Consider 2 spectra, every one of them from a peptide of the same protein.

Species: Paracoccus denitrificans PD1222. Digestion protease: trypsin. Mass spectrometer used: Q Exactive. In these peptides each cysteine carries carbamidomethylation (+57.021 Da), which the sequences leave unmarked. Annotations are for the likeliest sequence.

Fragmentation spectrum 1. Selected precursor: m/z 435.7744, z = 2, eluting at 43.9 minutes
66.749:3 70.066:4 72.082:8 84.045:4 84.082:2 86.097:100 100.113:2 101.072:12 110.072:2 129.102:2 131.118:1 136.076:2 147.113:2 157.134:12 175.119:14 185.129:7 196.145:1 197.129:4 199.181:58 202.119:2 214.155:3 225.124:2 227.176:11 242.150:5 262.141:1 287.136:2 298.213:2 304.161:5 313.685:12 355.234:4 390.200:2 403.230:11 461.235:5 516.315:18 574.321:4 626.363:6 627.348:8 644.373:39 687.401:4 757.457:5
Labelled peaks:
* 175.119 = y1 +R
* 304.161 = y2 +E
* 403.230 = y3 +V
* 516.315 = y4 +I
* 644.373 = y5 +Q
* 757.457 = y6 +I
* 227.176 = b2 +LI
* 355.234 = b3 +Q
* 287.136 = y2-NH3
* 626.363 = y5-H2O
* 627.348 = y5-NH3
* 313.685 = y5-H2O++
* 199.181 = a2
* 214.155 = internal IQ-CO
* 242.150 = internal IQ
* 72.082 = imm(V)
* 84.045 = imm(E-H2O)
* 86.097 = imm(L/I)
* 101.072 = imm(Q)
Suggested sequence: LIQIVER, probability 99%

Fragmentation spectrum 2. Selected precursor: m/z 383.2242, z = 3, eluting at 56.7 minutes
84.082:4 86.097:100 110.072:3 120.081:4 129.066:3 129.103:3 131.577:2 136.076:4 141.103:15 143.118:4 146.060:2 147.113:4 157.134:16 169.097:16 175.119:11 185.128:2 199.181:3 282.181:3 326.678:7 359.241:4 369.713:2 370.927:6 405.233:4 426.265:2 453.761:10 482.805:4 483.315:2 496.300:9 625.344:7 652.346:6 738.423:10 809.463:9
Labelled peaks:
* 175.119 = y1 +R
* 359.241 = y3 +AL
* 496.300 = y4 +H
* 625.344 = y5 +E
* 738.423 = y6 +L
* 369.713 = y6++
* 809.463 = y7 +A
* 405.233 = y7++
* 453.761 = y8++ +P
* 129.066 = b2 +AG
* 141.103 = internal PA-CO
* 157.134 = internal AL-CO
* 169.097 = internal PA
* 185.128 = internal AL
* 282.181 = internal LPA
* 86.097 = imm(L/I)
* 110.072 = imm(H)
Suggested sequence: AGLPALEHALR, probability 99%

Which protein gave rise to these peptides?
Peptide chain release factor 1 (prfA, A1B0G1).

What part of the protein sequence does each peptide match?
LIQIVER (7-13), AGLPALEHALR (82-92).

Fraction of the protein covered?
Of the 351 residues in the protein, the peptides cover 18, or 5%.